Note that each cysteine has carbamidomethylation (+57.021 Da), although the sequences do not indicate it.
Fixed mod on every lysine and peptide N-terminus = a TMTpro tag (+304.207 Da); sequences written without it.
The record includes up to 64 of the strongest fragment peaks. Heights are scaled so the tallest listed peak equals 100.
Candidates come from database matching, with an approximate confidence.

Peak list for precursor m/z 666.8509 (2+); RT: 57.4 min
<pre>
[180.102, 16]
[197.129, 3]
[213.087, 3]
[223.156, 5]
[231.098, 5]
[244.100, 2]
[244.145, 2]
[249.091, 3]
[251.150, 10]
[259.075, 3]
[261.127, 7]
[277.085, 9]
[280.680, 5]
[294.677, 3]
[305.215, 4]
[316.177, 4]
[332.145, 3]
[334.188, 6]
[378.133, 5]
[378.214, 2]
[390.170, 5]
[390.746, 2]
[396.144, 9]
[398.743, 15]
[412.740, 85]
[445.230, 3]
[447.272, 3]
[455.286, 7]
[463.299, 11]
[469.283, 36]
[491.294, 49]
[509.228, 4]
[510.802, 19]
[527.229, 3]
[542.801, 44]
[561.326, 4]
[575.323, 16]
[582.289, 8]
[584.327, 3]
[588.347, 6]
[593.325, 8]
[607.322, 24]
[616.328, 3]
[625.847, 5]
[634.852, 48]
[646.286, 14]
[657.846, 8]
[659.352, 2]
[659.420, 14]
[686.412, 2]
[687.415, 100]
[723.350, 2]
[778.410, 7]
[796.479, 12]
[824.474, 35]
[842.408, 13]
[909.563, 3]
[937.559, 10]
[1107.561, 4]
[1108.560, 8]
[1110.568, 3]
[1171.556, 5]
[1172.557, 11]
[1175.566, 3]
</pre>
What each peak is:
  197.129 internal PV
  223.156 internal HL-28
  231.098 y(2)-18
  249.091 internal M[+15.9949]E-28
  251.150 internal HL
  259.075 internal M[+15.9949]E-18
  261.127 internal LM[+15.9949]
  277.085 internal M[+15.9949]E
  305.215 cleaved tag
  332.145 y(3)-64
  334.188 internal PVH
  378.133 y(3)-18
  390.170 internal LM[+15.9949]E
  396.144 y(3)
  412.740 b(4)(2+)
  445.230 y(4)-64
  447.272 internal PVHL
  463.299 a(1)
  469.283 b(5)(2+)
  491.294 b(1)
  509.228 y(4)
  527.229 internal HLM[+15.9949]E
  542.801 b(6)(2+)
  582.289 y(5)-64
  588.347 b(2)
  607.322 b(7)(2+)
  634.852 prec-64(2+)
  646.286 y(5)
  657.846 prec-18(2+)
  659.420 a(3)
  687.415 b(3)
  723.350 internal PVHLM[+15.9949]E
  778.410 y(7)-64
  796.479 a(4)
  824.474 b(4)
  842.408 y(7)
  909.563 a(5)
  937.559 b(5)
Putative peptide: WPVHLM[+15.9949]ET
Conf.: 99%
Close rivals: none close
PTMs: oxidation on M6; Calculated monoisotopic mass: 1331.6868 Da; Matched intensity: 80%; Bonds covered: 7 of 7; Protein: Glycogen phosphorylase, muscle form (Pygm, Q9WUB3); Protein positions: 388-395; Observed mass: 1331.687 Da; Peptide ends: one end was not made by the enzyme; Order taken from the database: none

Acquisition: The sample was prepared from Mus musculus. The sample: extract: streptavidin-enriched biotinylated proteins; fraction: fraction 8. The proteins underwent trypsin digestion. Which fragmentation method? HCD.